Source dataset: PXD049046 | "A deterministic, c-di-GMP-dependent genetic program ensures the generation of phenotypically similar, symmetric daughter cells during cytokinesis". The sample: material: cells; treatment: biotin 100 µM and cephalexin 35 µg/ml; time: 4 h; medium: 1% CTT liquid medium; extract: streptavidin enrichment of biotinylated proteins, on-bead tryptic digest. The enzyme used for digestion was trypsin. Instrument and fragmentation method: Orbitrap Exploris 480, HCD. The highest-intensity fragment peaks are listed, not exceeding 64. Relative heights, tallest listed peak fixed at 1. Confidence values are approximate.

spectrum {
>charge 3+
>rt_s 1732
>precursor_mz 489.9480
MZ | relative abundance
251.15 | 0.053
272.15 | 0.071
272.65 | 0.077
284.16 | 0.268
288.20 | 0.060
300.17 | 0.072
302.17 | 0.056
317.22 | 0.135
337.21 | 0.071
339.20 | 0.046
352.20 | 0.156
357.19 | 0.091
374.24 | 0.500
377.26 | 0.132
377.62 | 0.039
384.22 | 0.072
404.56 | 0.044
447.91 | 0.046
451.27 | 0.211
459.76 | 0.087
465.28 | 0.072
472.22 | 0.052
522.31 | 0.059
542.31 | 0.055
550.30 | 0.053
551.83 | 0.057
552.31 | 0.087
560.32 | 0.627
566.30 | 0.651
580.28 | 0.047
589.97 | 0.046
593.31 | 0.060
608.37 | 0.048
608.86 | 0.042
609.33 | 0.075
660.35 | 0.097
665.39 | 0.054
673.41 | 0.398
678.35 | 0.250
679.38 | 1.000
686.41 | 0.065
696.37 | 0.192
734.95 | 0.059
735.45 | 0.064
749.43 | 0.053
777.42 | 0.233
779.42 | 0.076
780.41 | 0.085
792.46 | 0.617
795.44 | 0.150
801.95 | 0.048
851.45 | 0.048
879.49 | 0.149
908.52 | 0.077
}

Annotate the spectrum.
mz,ion
317.22,y3
374.24,y4
560.32,y5
673.41,y6
337.21,y6^2+
352.20,b3
465.28,b4
522.31,b5
609.33,b6
696.37,b7
795.44,b8
908.52,b9
272.15,y5-17^2+
678.35,b7-18
777.42,b8-18
357.19,int. LWG

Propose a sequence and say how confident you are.
ITHLGSSVLWGLGK (confidence 99%)

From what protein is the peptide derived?
Type I polyketide synthase (HNV28_07870, A0A7Y4IFE2), residues 1383 to 1396; it is shared, with other genes numbering 1.

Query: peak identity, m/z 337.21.
That's y6^2+ at m/z 337.21, in other words the last 6 residues (LWGLGK), charge 2+.

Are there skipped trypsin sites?
None present.